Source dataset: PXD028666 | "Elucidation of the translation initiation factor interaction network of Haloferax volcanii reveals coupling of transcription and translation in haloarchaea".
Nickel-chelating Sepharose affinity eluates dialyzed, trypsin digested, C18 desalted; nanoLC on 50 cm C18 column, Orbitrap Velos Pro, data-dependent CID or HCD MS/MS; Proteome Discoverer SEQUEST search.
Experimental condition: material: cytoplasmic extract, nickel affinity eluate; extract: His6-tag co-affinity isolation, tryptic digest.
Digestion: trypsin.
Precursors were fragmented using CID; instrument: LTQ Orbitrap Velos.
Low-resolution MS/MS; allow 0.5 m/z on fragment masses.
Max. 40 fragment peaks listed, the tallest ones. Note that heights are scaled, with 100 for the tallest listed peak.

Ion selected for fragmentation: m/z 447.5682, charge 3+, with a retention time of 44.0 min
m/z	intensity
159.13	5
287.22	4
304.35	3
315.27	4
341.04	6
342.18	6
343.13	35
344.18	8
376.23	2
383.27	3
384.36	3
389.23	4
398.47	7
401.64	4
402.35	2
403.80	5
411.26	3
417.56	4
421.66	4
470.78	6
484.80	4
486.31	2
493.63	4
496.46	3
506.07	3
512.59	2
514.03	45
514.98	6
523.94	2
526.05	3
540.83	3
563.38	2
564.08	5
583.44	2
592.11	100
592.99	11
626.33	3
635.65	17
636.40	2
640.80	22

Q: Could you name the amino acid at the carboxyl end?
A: Arginine, written R.

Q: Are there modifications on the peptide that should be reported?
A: No modification to report.

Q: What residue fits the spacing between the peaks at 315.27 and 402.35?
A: A residue mass of 87.03, that of serine (S), matches the observed gap of 87.08.

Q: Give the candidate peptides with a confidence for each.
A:
1. ASGVSAQLLSHDR | 99%

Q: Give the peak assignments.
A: y9+++ (343.13); y10++ +V (563.38); y11++ +G (592.11); y12++ +S (635.65); b2 +AS (159.13); b4 +GV (315.27); b5 +S (402.35); y9++ or y4 (514.03)

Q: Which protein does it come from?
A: Large ribosomal subunit protein uL2 (rpl2, A0A558GB24), residues 121 to 133.

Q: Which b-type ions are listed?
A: b2, b4 and b5.